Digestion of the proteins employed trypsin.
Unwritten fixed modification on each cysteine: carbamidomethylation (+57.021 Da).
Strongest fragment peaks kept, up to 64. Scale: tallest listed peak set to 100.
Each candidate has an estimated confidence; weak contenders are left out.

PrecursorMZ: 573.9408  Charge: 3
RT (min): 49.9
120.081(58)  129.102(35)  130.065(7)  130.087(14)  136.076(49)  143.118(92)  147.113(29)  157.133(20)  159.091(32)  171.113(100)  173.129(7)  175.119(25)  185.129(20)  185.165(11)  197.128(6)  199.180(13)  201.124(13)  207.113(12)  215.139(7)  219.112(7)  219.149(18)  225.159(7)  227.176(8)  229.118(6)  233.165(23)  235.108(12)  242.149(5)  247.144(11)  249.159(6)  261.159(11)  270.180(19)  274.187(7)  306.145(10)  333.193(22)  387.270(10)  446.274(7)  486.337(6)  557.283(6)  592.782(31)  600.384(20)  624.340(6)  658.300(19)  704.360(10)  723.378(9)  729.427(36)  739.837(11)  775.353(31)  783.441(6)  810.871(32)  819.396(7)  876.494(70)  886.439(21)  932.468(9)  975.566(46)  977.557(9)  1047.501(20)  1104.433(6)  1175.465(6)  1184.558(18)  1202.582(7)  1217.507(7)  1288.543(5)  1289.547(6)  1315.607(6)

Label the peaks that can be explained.
147.11: y_1, 333.19: y_2, 446.27: y_3, 704.36: y_5, 819.40: y_6, 932.47: y_7, 1047.50: y_8, 1184.56: y_9, 592.78: y_9++, 1315.61: y_10, 658.30: y_10++, 739.84: y_11++, 775.35: y_12++, 810.87: y_13++, 171.11: b_2, 242.15: b_3, 129.10: y_1-H2O, 130.09: y_1-NH3, 143.12: a_2, 201.12: DL-CO internal, 207.11: AY-CO internal, 229.12: DL internal, 235.11: AY internal, 306.15: AAY internal, 136.08: imm(Y), 159.09: imm(W)

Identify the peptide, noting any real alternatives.
VAAYMHDLDEELWK
Estimated probability: 99%

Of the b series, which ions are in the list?
b2 and b3.

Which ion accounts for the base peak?
The signal at m/z 171.113 corresponds to b_2, namely the first 2 residues (VA), charge 1+.

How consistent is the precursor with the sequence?
Theory gives m/z 573.9397; the error is then +1.8 ppm.

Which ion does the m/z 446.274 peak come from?
m/z 446.274 is labelled y_3, which refers to the last 3 residues (LWK), charge 1+.